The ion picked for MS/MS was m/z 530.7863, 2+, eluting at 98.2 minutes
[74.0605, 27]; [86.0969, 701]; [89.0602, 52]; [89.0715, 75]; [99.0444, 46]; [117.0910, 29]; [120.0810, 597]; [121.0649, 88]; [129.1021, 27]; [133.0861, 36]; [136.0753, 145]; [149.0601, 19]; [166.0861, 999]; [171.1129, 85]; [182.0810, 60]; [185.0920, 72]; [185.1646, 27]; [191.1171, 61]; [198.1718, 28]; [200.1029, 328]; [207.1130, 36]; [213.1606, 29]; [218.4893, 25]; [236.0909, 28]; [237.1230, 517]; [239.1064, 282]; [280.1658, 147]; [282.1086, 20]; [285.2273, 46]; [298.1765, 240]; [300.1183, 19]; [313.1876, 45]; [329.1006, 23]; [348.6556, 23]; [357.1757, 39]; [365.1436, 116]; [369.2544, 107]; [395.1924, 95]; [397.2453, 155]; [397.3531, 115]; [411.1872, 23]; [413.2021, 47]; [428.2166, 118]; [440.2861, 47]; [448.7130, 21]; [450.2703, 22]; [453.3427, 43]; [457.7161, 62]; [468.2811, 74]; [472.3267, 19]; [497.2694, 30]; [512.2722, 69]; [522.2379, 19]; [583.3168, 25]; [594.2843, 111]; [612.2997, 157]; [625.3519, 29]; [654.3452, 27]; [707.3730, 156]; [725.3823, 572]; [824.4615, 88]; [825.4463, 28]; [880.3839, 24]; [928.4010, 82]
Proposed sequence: AQLDPSLVAF
Match confidence: 0.99
PTMs: none; Formula: C49H77N11O15; Precursor error: -1.9 ppm; Bond coverage: 7 of 9; Organism: Homo sapiens; Order not shown by the fragments: A1-Q2, P5-S6
Ions assigned: 86.0969 imm. L/I, 120.0810 imm. F, 166.0861 y1, 171.1129 int(VA), 185.0920 int(PS), 185.1646 int(LV-CO), 200.1029 b2, 213.1606 int(LV), 237.1230 y2, 280.1658 int(PSL-H2O), 282.1086 int(DPS-H2O), 298.1765 int(PSL), 300.1183 int(DPS), 313.1876 b3, 357.1757 int(QLD), 397.2453 int(PSLV), 411.1872 b4-NH3, 413.2021 int(LDPS), 428.2166 b4, 468.2811 int(PSLVA), 594.2843 b6-H2O, 612.2997 b6, 707.3730 b7-H2O, 725.3823 b7

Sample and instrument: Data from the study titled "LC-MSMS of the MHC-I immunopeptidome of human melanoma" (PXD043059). Sample organism: Homo sapiens. Conditions of this sample: extract: MHC class I immunoprecipitated peptides. The workflow contained no protease digestion step. The mass spectrometer used for acquisition was orbitrap.